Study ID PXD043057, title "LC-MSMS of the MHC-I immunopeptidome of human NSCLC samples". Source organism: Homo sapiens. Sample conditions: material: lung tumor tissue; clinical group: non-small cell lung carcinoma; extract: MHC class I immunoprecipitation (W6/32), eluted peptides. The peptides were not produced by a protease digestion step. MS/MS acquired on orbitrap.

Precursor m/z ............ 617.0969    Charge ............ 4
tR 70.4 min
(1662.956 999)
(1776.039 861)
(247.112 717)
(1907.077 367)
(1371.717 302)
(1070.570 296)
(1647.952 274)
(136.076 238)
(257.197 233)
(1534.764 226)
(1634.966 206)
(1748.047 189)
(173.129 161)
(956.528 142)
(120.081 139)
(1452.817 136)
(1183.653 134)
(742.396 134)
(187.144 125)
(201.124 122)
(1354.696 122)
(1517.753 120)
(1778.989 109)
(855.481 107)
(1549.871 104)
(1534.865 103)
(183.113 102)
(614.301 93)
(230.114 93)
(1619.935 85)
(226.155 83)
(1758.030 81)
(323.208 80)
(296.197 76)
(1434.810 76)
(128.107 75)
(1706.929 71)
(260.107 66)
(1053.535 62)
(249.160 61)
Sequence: KPPKPVSKMRMATPLLMQALPM 90%
Elemental formula: C110H193N29O26S4
Theoretical neutral mass: 2464.3554 Da
Precursor error: +1.2 ppm
Share of listed intensity explained: 51%
Bond coverage: 8 of 21
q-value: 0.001
Species: Homo sapiens
Neutral mass: 2464.358 Da
Stretches of unproven order: K1-P2, K4-T13, Q18-L20, P21-M22
Peaks accounted for: 1662.956 b15 | 1776.039 b16 | 247.112 y2 | 1907.077 b17 | 1634.966 a15 | 1748.047 a16 | 1452.817 b13 | 1549.871 b14 | 226.155 b2 | 1758.030 b16-H2O | 323.208 b3 | 1434.810 b13-H2O | 260.107 int. MQ